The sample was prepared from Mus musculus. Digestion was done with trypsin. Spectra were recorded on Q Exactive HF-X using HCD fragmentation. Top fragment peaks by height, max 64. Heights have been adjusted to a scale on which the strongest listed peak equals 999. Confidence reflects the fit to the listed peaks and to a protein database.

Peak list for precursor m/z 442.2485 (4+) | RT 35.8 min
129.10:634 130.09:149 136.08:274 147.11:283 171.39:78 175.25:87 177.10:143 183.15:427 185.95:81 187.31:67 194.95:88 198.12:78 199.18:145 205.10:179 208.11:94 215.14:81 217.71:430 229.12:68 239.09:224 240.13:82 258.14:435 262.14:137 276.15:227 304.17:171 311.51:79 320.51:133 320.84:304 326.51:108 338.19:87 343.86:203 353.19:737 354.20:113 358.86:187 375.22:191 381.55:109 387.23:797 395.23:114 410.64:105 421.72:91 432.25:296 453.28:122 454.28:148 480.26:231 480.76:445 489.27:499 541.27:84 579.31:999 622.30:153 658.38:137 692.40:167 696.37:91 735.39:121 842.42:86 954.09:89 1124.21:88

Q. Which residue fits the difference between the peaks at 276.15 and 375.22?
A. The spacing of 99.07 matches valine (V), whose residue mass is 99.07.

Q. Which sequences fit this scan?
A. HQREALKNPIGFVEK
P(correct): 0.99
Other contenders: none

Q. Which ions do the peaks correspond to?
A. {"129.10": "y1-18", "130.09": "y1-17", "147.11": "y1", "177.10": "int(GF-28)", "205.10": "int(GF)", "208.11": "b5^3+", "229.12": "int(VE)", "258.14": "y2-18", "276.15": "y2", "304.17": "int(GFV)", "326.51": "b8^3+", "338.19": "y6-17^2+", "358.86": "b9^3+", "375.22": "y3", "395.23": "y7^2+", "432.25": "b7^2+", "453.28": "int(LKNP)", "480.26": "b8-18^2+", "480.76": "b8-17^2+", "489.27": "b8^2+", "579.31": "y5", "622.30": "b5", "692.40": "y6", "696.37": "b12^2+", "735.39": "b6"}

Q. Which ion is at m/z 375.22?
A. You are looking at y3 at m/z 375.22, which corresponds to the last 3 residues (VEK), charge 1+.